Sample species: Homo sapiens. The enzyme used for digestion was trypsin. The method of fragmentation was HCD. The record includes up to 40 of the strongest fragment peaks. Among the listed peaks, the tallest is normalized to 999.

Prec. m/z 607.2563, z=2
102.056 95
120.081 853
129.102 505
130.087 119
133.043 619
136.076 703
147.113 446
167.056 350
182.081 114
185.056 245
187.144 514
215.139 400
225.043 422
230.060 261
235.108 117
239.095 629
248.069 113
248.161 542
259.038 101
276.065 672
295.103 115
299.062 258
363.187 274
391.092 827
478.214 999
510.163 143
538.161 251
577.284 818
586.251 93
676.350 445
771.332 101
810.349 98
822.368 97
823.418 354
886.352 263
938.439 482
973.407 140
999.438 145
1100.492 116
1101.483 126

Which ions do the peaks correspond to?
147.11 is y1 +K, 248.16 is y2 +T, 363.19 is y3 +D, 478.21 is y4 +N[+0.9840], 577.28 is y5 +V, 676.35 is y6 +V, 823.42 is y7 +F, 938.44 is y8 +D, 276.07 is b2 +C[+57.0215]D, 391.09 is b3 +D, 538.16 is b4 +F, 129.10 is y1-H2O, 130.09 is y1-NH3, 133.04 is a1, 248.07 is a2, 510.16 is a4, 120.08 is imm F

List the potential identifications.
#1 C[+57.0215]DDFVVN[+0.9840]DTK (confidence 0.99)

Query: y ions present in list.
y1, y2, y3, y4, y5, y6, y7 and y8.